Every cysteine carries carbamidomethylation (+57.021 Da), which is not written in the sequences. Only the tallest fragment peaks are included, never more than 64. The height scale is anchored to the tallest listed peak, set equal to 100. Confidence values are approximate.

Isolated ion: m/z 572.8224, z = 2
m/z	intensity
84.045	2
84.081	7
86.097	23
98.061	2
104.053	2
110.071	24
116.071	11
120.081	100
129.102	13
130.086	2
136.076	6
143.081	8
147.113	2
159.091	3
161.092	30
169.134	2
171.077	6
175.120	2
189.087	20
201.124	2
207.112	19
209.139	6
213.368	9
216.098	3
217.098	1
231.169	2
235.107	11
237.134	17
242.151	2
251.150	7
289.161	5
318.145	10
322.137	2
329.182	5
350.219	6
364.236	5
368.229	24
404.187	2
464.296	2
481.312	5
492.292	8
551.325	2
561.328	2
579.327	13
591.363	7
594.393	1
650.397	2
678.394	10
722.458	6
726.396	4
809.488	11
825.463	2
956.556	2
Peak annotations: 86.097 -> immonium L/I; 110.071 -> immonium H; 120.081 -> immonium F; 161.092 -> a2+; 171.077 -> b2-H2O+; 189.087 -> b2+; 207.112 -> internal SF-CO; 209.139 -> internal HV-CO; 216.098 -> internal SGA; 217.098 -> internal SF-H2O; 231.169 -> y2+; 235.107 -> internal SF; 237.134 -> internal HV; 242.151 -> internal GAL; 251.150 -> internal LH; 318.145 -> b3-H2O+; 322.137 -> internal SFS; 329.182 -> internal SGAL; 350.219 -> y3-H2O+; 364.236 -> internal LLH; 368.229 -> y3+; 481.312 -> y4+; 594.393 -> y5+; 722.458 -> y7+; 809.488 -> y8+; 956.556 -> y9+
Peptide call: TSFSGALLHVL
Confidence: confident
Chemical formula: C53H85N13O15
Precursor mass error: +1.3 ppm
Matched intensity: 72%
Cleavages seen: 7 of 10
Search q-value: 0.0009
From protein: C1q domain-containing protein (DPMN_188461, A0A9D4DS48)
Protein's organism: Dreissena polymorpha
Measured neutral mass: 1143.630 Da
Stretches of unproven order: T1-S2, G5-A6, V10-L11

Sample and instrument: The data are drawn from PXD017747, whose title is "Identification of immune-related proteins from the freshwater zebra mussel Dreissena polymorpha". Sample source (organism): Dreissena polymorpha. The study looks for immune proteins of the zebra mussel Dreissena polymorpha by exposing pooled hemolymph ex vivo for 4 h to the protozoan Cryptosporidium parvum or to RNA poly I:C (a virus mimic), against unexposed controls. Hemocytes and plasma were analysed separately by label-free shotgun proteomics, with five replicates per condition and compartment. The proteins were cleaved with trypsin. The spectra were recorded on Q Exactive HF.